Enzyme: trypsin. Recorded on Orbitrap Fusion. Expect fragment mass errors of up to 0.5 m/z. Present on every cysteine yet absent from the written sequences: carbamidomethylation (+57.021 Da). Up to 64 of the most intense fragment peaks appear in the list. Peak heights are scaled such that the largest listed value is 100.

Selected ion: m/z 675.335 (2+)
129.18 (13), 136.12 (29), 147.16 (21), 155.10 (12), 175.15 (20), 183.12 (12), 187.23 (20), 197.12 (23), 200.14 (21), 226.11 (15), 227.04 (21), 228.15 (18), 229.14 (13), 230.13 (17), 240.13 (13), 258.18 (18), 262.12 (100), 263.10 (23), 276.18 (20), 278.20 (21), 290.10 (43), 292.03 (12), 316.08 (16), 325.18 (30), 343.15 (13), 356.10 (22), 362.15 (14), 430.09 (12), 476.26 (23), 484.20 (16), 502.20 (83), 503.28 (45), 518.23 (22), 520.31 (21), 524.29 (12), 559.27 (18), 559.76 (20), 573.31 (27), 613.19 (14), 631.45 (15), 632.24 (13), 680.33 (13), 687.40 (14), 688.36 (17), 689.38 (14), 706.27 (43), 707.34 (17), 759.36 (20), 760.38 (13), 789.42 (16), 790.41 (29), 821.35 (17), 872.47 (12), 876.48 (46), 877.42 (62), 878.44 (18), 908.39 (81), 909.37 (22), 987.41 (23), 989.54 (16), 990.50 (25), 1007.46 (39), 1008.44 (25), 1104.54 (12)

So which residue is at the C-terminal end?
K = lysine.

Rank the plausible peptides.
LTQVSDGEEIMK
Match probability: 99%
Next best: none

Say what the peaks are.
147.16 y1 +K, 278.20 y2 +M, 520.31 y4 +EI, 706.27 y6 +GE, 821.35 y7 +D, 908.39 y8 +S, 1007.46 y9 +V, 343.15 b3 +LTQ, 129.18 y1-H2O, 688.36 y6-H2O, 197.12 b2-H2O, 325.18 b3-H2O, 187.23 a2, 707.34 y6 M+1, 909.37 y8 M+1, 1008.44 y9 M+1

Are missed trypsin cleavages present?
Missed sites: 0.

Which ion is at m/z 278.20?
m/z 278.20 is y2: the last 2 residues (MK), charge 1+.

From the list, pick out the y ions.
y1, y2, y4, y6, y7, y8 and y9.